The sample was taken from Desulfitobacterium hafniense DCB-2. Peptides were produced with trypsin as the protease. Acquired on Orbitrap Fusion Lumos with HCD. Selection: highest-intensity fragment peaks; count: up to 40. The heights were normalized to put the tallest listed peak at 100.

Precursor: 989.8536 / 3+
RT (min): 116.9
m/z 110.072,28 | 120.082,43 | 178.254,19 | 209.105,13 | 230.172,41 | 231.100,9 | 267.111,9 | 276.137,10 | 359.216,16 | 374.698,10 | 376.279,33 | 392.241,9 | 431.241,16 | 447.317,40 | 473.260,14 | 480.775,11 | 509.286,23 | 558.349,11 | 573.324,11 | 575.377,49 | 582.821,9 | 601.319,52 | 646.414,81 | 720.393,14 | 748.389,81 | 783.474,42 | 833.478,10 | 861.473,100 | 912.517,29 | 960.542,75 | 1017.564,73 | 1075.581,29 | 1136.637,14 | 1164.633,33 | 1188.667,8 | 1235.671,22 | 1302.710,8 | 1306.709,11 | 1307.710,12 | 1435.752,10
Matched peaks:
110.072 immonium H
120.082 immonium F
209.105 int. HA
230.172 tag ion
231.100 int. ET
267.111 int. EH
276.137 int. QF
359.216 b1
376.279 y1
392.241 y5^2
447.317 y2
473.260 b2
558.349 y3-NH3
573.324 a3
575.377 y3
601.319 b3
646.414 y4
720.393 a4
748.389 b4
783.474 y5
833.478 a5
861.473 b5
912.517 y6
960.542 b6
1017.564 b7
1075.581 y7
1136.637 a8
1164.633 b8
1188.667 y8
1235.671 b9
1302.710 y9
1306.709 b10
1307.710 b10 iso1
1435.752 b11
Putative peptide: (+229.16)-ENQFLVGFAAETENLYEHAQAK(+229.16) (prob. 99%)
Modified residues: a TMT 6/10/11-plex tag on the N-terminus and a TMT 6/10/11-plex tag on K22 | Precursor mass error: +7.1 ppm | Share of listed intensity explained: 92% | Cleavages seen: 20 of 21 | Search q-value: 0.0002 | Organism: Desulfitobacterium hafniense | Order not shown by the fragments: T12-E13